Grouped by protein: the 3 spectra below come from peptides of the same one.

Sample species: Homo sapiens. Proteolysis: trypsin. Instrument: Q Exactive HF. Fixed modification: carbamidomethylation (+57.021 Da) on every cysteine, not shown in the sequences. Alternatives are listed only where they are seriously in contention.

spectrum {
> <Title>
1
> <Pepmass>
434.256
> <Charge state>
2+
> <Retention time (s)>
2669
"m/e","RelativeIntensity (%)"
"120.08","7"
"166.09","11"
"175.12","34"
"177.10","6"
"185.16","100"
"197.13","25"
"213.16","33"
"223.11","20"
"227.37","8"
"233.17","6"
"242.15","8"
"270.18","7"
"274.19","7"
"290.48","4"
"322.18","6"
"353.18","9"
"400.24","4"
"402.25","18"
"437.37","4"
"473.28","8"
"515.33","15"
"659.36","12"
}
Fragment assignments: 175.12 (y1 +R), 274.19 (y2 +V), 402.25 (y3 +Q), 515.33 (y4 +I), 353.18 (b3 +(pyro)-QLQ), 197.13 (a2)
Peptide: (pyro)-QLQIQVR
Estimated probability: 0.98

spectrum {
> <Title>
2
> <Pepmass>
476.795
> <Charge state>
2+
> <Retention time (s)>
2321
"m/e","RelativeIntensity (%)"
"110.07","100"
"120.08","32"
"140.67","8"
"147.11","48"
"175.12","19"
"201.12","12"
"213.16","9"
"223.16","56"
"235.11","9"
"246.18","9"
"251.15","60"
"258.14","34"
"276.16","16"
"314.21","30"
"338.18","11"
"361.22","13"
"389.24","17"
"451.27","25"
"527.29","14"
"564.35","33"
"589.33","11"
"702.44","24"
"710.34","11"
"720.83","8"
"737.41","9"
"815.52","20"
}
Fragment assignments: 147.11 (y1 +K), 276.16 (y2 +E), 389.24 (y3 +L), 702.44 (y6 +SII), 815.52 (y7 +L), 251.15 (b2 +HL), 338.18 (b3 +S), 451.27 (b4 +I), 564.35 (b5 +I), 258.14 (y2-H2O), 223.16 (a2), 201.12 (int(LS)), 314.21 (int(LSI)), 110.07 (Imm-H)
Peptide: HLSIILEK
Estimated probability: 0.99

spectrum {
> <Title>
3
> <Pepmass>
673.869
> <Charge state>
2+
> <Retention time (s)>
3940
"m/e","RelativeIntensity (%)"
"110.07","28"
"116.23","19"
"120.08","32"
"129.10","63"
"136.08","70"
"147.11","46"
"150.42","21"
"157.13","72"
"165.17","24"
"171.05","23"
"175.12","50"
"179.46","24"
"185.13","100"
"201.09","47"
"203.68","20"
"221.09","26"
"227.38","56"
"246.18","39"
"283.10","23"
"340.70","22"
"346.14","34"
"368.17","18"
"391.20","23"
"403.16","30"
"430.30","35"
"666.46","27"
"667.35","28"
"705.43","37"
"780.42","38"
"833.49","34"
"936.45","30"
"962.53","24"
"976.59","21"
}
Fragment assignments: 147.11 (y1 +K), 246.18 (y2 +V), 430.30 (y4 +AL), 705.43 (y6 +FQ), 833.49 (y7 +Q), 962.53 (y8 +E), 185.13 (b2 +LA), 129.10 (y1-H2O), 157.13 (a2), 120.08 (Imm-F)
Peptide: LAAEEQFQALVK
Estimated probability: 0.99

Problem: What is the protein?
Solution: Golgin subfamily B member 1 (GOLGB1, Q14789).